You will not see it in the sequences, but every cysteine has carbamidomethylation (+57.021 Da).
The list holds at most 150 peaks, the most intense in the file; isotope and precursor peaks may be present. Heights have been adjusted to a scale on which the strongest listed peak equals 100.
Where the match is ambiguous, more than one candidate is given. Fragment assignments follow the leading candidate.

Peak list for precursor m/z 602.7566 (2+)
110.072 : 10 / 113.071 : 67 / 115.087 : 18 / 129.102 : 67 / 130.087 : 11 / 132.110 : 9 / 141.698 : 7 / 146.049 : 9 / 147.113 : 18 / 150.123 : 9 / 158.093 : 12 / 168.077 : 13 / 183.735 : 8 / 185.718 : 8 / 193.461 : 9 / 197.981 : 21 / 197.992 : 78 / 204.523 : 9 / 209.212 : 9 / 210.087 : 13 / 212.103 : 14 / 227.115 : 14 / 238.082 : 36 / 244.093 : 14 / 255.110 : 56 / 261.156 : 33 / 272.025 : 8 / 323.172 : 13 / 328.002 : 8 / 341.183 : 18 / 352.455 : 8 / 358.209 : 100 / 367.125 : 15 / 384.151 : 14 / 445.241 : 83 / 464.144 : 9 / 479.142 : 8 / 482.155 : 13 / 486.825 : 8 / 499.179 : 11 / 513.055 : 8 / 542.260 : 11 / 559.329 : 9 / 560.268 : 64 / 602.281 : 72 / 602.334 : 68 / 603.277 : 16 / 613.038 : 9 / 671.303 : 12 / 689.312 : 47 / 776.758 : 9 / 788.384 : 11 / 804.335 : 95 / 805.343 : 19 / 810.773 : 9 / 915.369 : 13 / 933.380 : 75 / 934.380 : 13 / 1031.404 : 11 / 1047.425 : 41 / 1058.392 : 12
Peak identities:
y1	147.113
y2	261.156
y3	358.209
y4	445.241
y5	560.268
y6	689.312
y7	804.335
y8	933.380
y9	1047.425
y1-18	129.102
y1-17	130.087
y3-17	341.183
y5-18	542.260
y6-18	671.303
y8-18	915.369
b2-17	255.110
b3-17	384.151
b4-17	499.179
int(PN)	212.103
int(NE)	244.093
y7 iso1	805.343
y8 iso1	934.380
Sequence: R[+0.9840]NEDEDSPNK, high
PTMs: citrullination on R1
Molecular formula: C46H73N15O23
Calculated monoisotopic mass: 1203.5004 Da
Mass error: -1.4 ppm
Intensity explained: 55%
Cleavages seen: 9 of 9
Species: Homo sapiens
Order not fixed by the main ion series: none

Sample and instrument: Source organism: Homo sapiens. Conditions of this sample: material: saliva; clinical group: healthy; fraction: 2. Proteins were cut into peptides with trypsin. Precursor fragmentation: HCD.